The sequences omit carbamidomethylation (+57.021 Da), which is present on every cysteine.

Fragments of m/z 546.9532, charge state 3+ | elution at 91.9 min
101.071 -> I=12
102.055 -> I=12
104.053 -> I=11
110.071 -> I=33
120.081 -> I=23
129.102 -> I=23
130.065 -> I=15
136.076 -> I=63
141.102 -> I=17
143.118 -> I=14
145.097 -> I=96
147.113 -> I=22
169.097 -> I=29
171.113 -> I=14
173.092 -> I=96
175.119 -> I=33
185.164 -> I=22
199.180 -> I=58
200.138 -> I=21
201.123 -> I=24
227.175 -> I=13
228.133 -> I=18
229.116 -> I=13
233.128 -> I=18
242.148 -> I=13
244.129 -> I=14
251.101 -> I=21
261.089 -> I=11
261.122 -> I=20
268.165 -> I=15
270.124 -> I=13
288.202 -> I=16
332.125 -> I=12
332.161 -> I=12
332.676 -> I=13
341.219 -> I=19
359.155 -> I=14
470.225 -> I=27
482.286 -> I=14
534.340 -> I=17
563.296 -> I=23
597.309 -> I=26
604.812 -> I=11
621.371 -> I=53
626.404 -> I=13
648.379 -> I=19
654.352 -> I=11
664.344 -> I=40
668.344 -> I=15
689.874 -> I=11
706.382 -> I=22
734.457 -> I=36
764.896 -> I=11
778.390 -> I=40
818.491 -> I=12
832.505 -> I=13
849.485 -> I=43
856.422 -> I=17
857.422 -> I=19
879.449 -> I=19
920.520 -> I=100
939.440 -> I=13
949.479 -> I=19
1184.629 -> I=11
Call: YPAVAVVPAGSSVEIR + an aluminium ion in place of three protons (+23.958 Da) (site open) (tentative)
Neutral mass: 1637.838 Da
Ion assignments: 175.119 y1, 288.202 y2, 939.440 y9, 470.225 y9^2, 604.812 y12^2, 654.352 y13^2, 689.874 y14^2, 261.122 b2, 332.161 b3, 233.128 a2, 136.076 Imm-Y

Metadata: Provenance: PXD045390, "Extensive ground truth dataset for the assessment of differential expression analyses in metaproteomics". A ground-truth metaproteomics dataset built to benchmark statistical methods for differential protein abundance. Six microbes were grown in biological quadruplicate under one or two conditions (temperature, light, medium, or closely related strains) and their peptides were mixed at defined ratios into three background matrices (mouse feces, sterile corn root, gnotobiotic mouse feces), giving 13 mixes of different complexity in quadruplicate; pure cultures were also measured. The peptides come from proteins digested with trypsin. Mass spectrometer: Orbitrap Exploris 480. Fragmentation method: HCD.